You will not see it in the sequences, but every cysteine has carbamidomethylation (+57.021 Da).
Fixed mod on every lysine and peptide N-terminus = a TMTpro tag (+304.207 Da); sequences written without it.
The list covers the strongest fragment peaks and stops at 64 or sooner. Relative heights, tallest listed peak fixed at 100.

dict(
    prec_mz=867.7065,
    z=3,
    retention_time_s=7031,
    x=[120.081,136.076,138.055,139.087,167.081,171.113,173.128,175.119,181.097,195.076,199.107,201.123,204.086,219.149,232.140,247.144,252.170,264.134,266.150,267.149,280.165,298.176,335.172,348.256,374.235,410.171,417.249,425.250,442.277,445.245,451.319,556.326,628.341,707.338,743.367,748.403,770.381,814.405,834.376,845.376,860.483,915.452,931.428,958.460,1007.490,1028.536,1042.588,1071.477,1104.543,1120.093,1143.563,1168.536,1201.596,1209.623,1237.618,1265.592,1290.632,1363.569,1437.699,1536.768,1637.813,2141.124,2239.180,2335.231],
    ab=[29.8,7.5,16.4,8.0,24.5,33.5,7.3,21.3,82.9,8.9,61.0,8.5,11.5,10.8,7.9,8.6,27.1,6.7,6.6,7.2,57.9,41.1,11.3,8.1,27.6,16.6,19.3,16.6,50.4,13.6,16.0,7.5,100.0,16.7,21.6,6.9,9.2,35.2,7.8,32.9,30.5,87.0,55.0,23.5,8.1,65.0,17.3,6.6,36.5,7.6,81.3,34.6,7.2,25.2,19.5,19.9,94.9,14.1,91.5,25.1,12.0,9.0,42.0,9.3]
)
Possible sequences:
#1 S(ph)PFEIIS(ph)PPAS(ph)PPEM(ox)TGQR [85%]
#2 another sequence or form [15%]
Modifications: phosphorylation on S1, phosphorylation on S7, phosphorylation on S11 and oxidation on M15 | Molecular formula: C98[13C]7H169N24[15N]2O42P3S | Calculated mass: 2600.0997 Da | Mass error: -0.8 ppm | Intensity explained: 18% | Residues whose order the peaks leave open: S1-E4, I6-S7, P8-S11, P13-Q18
Identified fragments:
mz,ion
175.119,y1
834.376,y7
931.428,y8
1363.569,y12
845.376,b4
958.460,b5
770.381,y7-CH4SO
1071.477,y10-H3PO4
1168.536,y11-H3PO4
1265.592,y12-H3PO4
860.483,b5-H3PO4
1237.618,b8-H3PO4
120.081,F immonium

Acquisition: Sample origin: Rattus norvegicus. Sample conditions: material: hippocampus; time: young adult (8 weeks old at start); extract: phosphopeptide enrichment; tmt mix: ethanol gavage and water gavage rats; fraction: 10. The sample was digested using trypsin. The mass spectrometer used for acquisition was Q Exactive HF.